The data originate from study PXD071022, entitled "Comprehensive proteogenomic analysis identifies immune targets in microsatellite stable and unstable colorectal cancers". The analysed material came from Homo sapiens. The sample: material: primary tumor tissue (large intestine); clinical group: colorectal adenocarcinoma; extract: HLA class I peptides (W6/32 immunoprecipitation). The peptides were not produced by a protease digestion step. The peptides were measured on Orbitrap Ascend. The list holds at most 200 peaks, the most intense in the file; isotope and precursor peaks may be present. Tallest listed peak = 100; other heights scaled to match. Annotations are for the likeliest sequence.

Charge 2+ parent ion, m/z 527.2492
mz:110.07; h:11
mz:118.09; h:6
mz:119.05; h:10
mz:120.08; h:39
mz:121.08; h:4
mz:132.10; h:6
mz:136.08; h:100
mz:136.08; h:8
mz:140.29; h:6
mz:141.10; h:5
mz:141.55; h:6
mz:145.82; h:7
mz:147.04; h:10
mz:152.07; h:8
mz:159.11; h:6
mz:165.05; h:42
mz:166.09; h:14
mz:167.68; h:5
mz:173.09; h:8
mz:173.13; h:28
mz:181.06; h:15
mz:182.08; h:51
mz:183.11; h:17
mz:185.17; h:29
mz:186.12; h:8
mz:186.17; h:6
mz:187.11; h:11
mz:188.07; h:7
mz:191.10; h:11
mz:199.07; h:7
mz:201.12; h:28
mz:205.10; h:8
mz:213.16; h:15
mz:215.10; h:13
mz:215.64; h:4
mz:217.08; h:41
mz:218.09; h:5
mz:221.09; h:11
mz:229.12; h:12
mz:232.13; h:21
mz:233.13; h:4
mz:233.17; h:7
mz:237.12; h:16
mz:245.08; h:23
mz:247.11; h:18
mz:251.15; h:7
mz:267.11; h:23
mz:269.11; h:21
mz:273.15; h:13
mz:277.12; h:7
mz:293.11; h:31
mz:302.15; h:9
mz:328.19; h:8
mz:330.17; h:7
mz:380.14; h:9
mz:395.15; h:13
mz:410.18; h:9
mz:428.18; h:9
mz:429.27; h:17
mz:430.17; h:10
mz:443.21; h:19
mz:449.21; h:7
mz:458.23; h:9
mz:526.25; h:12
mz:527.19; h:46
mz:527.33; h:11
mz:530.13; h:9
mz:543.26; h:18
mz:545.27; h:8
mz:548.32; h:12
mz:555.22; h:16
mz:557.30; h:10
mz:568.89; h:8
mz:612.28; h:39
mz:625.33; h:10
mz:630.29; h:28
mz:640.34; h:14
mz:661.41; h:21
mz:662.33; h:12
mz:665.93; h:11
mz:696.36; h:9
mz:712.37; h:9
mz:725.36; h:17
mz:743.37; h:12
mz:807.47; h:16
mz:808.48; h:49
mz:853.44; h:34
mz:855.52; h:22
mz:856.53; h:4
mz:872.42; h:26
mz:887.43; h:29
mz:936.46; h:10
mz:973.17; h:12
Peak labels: 182.08 y1 +Y, 267.11 b2 +HE, 430.17 b3 +Y, 543.26 b4 +L, 630.29 b5 +S, 743.37 b6 +I, 872.42 b7 +E, 293.11 y2-H2O, 612.28 b5-H2O, 725.36 b6-H2O, 330.17 int SIE, 110.07 H immonium, 136.08 Y immonium
Interpretation: HEYLSIEY, near certain, 99%
PTMs: none
Chemical formula: C49H68N10O16
Calculated monoisotopic mass: 1052.4815 Da
Backbone bonds with an ion: 6 of 7
Protein match: Inositol 1,4,5-trisphosphate-gated calcium channel ITPR3 (ITPR3, Q14573)
Location: 680-687
Organism: Homo sapiens
Order not shown by the fragments: H1-E2